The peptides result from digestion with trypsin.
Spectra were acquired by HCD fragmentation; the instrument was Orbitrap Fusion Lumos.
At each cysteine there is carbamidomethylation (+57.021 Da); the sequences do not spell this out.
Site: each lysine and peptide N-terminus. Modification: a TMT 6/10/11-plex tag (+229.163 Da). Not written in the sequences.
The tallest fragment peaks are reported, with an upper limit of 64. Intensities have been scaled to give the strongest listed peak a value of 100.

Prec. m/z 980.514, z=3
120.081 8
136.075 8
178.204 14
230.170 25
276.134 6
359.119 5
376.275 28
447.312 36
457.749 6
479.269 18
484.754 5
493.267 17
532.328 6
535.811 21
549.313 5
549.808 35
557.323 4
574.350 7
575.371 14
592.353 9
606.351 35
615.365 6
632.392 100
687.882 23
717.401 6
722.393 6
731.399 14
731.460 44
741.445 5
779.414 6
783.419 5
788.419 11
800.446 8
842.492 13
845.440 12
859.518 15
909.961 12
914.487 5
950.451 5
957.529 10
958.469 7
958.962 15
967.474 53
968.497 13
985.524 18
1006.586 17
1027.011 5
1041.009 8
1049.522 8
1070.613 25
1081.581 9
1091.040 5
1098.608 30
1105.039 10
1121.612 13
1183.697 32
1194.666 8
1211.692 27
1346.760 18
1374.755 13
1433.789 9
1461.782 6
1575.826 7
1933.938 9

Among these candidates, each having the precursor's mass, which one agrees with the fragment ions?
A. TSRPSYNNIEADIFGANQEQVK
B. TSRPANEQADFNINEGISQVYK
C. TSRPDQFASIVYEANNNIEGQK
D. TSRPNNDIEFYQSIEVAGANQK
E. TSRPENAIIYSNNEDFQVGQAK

Choice E (TSRPENAIIYSNNEDFQVGQAK). Count the b and y ions that match: 2 for A, 5 for B, 4 for C, 2 for D and 30 for E.

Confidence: firm
Assignments: y1 = 376.275; y2 = 447.312; y3 = 575.371; y4 = 632.392; y5 = 731.460; y6 = 859.518; y7 = 1006.586; y8 = 1121.612; b3 = 574.350; b5 = 800.446; b6 = 914.487; b6^2 = 457.749; b7 = 985.524; b7^2 = 493.267; b8 = 1098.608; b8^2 = 549.808; b9 = 1211.692; b9^2 = 606.351; b10 = 1374.755; b10^2 = 687.882; b11 = 1461.782; b11^2 = 731.399; b12 = 1575.826; b12^2 = 788.419; b13^2 = 845.440; b14^2 = 909.961; b15 = 1933.938; b15^2 = 967.474; b16^2 = 1041.009; b17^2 = 1105.039; y4-NH3 = 615.365; y6-NH3 = 842.492; b3-NH3 = 557.323; b5-NH3 = 783.419; b7-NH3 = 968.497; b7-NH3^2 = 484.754; b8-NH3 = 1081.581; b9-NH3 = 1194.666; b11-H2O^2 = 722.393; b12-H2O^2 = 779.414; b15-H2O^2 = 958.469; b15-NH3^2 = 958.962; a7 = 957.529; a8 = 1070.613; a9 = 1183.697; a10 = 1346.760; a11 = 1433.789; internal FQ = 276.134; internal NED = 359.119; imm. F = 120.081; imm. Y = 136.075; intact tag = 230.170